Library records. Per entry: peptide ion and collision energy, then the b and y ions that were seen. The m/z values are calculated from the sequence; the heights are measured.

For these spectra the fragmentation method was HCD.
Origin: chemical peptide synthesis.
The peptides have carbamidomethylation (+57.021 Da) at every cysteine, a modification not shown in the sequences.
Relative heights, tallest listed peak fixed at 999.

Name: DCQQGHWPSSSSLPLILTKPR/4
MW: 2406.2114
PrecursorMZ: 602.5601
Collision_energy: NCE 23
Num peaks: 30
175.119 65 y1
276.065 400 b2
307.703 42 y5++
364.245 54 y6++
404.123 130 b3
456.674 182 b7++
469.313 278 y8++
499.300 360 y14+++
501.314 72 y4
505.201 50 b8++
532.182 96 b4
548.717 101 b9++
561.326 215 y15+++
569.371 135 y10++
612.887 172 y11++
614.398 104 y5
626.019 509 y17+++
656.403 310 y12++
668.706 590 y18+++
699.919 260 y13++
711.392 999 y19+++
726.262 59 b6
727.482 52 y6
748.446 651 y14++
764.735 50 y20+++
840.875 78 b15++
841.485 83 y15++
912.342 98 b7
937.619 102 y8
938.526 43 y17++

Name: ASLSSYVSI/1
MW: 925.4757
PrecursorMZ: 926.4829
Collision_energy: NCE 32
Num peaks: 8
159.076 525 b2
219.134 781 y2
272.160 603 b3
318.202 315 y3
359.193 999 b4
446.225 389 b5
609.288 281 b6
708.356 233 b7

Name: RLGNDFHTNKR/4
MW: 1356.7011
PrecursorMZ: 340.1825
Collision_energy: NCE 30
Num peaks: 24
152.111 12 y2++
164.111 10 b3++
175.119 624 y1
209.132 30 y3++
219.126 42 y5+++
259.656 131 y4++
268.149 133 y6+++
270.192 785 b2
280.809 10 b7+++
303.214 197 y2
306.491 17 y7+++
327.214 999 b3
328.185 852 y5++
401.720 305 y6++
417.257 242 y3
420.709 19 b7++
441.257 317 b4
459.233 205 y7++
516.255 39 y8++
518.305 863 y4
544.765 23 y9++
556.284 158 b5
655.363 228 y5
802.432 15 y6

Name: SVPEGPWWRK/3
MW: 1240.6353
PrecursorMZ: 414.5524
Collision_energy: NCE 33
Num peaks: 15
147.113 180 y1
187.108 280 b2
245.150 10 y3++
303.214 140 y2
338.190 23 y4++
386.716 219 y5++
415.227 390 y6++
479.748 146 y7++
489.293 458 y3
528.275 335 y8++
548.272 21 b9++
675.373 282 y4
772.425 222 y5
829.447 999 y6
958.489 506 y7

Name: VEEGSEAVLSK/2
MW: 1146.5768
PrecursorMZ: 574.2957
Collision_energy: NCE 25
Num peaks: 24
147.113 25 y1
229.118 890 b2
234.145 112 y2
323.692 2 y6++
347.229 132 y3
358.161 121 b3
367.208 6 y7++
395.719 11 y8++
415.182 19 b4
446.297 51 y4
460.240 66 y9++
502.214 10 b5
517.334 81 y5
524.761 82 y10++
631.257 8 b6
646.377 65 y6
702.294 20 b7
733.409 69 y7
790.430 345 y8
801.362 27 b8
914.447 16 b9
919.473 999 y9
1001.479 4 b10
1048.516 140 y10

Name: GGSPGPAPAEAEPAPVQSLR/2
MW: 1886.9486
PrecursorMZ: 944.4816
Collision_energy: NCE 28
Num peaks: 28
175.119 19 y1
288.203 8 y2
356.156 14 b5
375.235 26 y3
503.294 20 y4
524.246 158 b7
621.299 13 b8
682.862 96 y13++
692.336 36 b9
699.415 83 y6
766.907 106 y15++
770.452 15 y7
795.418 33 y16++
821.379 39 b10
843.944 999 y17++
867.505 292 y8
887.460 102 y18++
892.416 22 b11
996.547 78 y9
1021.458 45 b12
1067.584 90 y10
1189.548 14 b14
1196.627 63 y11
1267.664 20 y12
1364.717 449 y13
1435.754 16 y14
1532.807 41 y15
1589.828 32 y16

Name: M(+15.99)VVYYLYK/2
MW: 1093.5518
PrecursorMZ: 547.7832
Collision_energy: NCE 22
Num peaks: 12
147.113 61 y1
247.111 400 b2
310.176 91 y2
346.180 245 b3
423.260 53 y3
424.731 16 y6++
509.243 36 b4
586.324 117 y4
749.387 453 y5
785.390 32 b6
848.455 999 y6
947.524 75 y7

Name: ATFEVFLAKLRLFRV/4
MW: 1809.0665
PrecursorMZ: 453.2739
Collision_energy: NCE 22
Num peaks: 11
173.092 141 b2
421.608 20 y10+++
454.631 72 y11+++
497.645 122 y12+++
501.832 41 y8++
546.668 999 y13+++
558.374 51 y9++
580.350 179 y14+++
631.908 90 y10++
681.443 173 y11++
745.964 61 y12++

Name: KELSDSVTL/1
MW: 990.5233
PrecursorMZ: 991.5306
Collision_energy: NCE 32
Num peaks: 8
233.150 78 y2
258.145 125 b2
371.229 371 b3
458.261 237 b4
573.288 595 b5
660.320 357 b6
759.388 999 b7
860.436 408 b8

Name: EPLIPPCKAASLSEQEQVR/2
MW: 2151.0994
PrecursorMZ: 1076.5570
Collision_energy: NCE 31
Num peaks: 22
175.119 19 y1
227.103 13 b2
340.187 118 b3
402.246 18 y3
453.271 57 b4
531.289 10 y4
550.324 12 b5
659.347 21 y5
753.372 27 y13++
801.899 77 y14++
850.425 999 y15++
875.422 28 y7
906.967 31 y16++
988.506 17 y8
1012.036 29 y18++
1075.538 31 y9
1146.575 35 y10
1217.612 54 y11
1345.707 28 y12
1505.738 17 y13
1602.790 57 y14
1699.843 350 y15